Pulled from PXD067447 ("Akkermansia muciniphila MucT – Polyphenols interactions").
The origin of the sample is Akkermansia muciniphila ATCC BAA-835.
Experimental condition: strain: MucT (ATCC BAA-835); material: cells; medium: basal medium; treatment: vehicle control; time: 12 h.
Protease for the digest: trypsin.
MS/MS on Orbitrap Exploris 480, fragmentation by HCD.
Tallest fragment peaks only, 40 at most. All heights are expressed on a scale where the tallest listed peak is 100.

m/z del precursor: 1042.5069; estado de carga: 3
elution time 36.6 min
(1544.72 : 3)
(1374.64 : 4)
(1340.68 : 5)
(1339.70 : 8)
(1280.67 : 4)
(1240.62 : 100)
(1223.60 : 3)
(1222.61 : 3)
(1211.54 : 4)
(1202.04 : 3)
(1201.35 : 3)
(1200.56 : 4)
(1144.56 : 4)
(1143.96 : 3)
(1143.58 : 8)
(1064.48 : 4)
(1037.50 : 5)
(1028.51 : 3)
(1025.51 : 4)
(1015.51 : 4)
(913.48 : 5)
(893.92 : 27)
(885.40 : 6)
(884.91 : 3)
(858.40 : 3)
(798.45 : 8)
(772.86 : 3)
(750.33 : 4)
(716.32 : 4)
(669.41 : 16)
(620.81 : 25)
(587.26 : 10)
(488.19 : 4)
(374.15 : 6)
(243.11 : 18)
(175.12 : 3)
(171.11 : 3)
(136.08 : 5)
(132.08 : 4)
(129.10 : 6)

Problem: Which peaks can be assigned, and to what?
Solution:
175.12 y1 +R
669.41 y6
798.45 y7 +E
913.48 y8 +D
1143.58 y10 +TE
1240.62 y11 +P
620.81 y11^2
1339.70 y12 +V
243.11 b2 +NQ
374.15 b3 +M
488.19 b4 +N
587.26 b5 +V
750.33 b6 +Y
1064.48 b9 +KAD
1211.54 b10 +F
716.32 b12^2 +YG
1544.72 b13 +L
772.86 b13^2
858.40 b15^2 +GN
893.92 b16^2 +A
1222.61 y11-18
1223.60 y11-17
884.91 b16-18^2
885.40 b16-17^2
171.11 int. GL
136.08 imm Y

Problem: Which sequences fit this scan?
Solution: NQMNVYKADFYGLGNAVPTEDEPGNLIR, near certain, 99%

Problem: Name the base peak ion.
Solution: It is y11 at m/z 1240.62: the last 11 residues (PTEDEPGNLIR), charge 1+.

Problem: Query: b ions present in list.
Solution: b2, b3, b4, b5, b6, b9, b10, b12, b13, b15 and b16.